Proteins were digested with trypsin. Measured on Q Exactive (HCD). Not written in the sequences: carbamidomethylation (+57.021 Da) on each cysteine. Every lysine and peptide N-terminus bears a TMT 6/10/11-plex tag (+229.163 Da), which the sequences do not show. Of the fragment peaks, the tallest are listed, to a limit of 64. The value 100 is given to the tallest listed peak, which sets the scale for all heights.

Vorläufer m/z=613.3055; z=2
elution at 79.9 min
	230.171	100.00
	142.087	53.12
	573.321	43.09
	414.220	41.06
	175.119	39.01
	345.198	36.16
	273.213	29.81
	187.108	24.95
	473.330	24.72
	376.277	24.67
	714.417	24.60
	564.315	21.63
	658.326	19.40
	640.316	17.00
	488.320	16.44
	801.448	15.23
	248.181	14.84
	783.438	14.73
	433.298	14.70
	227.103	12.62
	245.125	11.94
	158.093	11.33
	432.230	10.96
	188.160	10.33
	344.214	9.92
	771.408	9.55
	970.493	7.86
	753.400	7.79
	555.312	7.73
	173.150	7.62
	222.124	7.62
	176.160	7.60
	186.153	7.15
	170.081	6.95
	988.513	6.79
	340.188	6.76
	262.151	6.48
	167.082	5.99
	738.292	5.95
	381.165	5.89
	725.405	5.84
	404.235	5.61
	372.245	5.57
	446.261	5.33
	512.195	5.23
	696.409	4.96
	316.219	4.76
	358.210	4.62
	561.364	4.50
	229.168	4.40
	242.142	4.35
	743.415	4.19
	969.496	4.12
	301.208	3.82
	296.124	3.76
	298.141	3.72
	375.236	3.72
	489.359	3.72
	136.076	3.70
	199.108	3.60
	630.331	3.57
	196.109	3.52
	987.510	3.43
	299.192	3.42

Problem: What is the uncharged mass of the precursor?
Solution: (m/z − 1.00728) × 2 = 1224.596 Da.

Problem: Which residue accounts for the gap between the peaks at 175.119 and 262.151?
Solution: Delta = 87.032; match: serine (S) (residue mass 87.032).

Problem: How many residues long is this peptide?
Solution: 8 residues.

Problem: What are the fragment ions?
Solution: whole tag (230.171), b2-H3PO4 (414.220), y1 (175.119), b1 (345.198), y6 (714.417), p-H3PO4++ (564.315), b4-H3PO4 (640.316), y4 (488.320), y7-H3PO4 (783.438), y2-NH3 (245.125), y1-NH3 (158.093), b5-H3PO4 (753.400), int PEI (340.188), y2 (262.151), b4 (738.292), b2 (512.195), y6-H2O (696.409), y3-NH3 (358.210), y3 (375.236)

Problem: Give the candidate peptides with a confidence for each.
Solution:
1. DS[Phospho]PEILSR (prob. 0.99)

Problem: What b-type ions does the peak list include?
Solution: b1, b2 and b4.

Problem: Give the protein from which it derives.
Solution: Alsin (Als2, Q920R0), residues 1328 to 1335.

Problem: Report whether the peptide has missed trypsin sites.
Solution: None.

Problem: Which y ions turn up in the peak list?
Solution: y1, y2, y3, y4 and y6.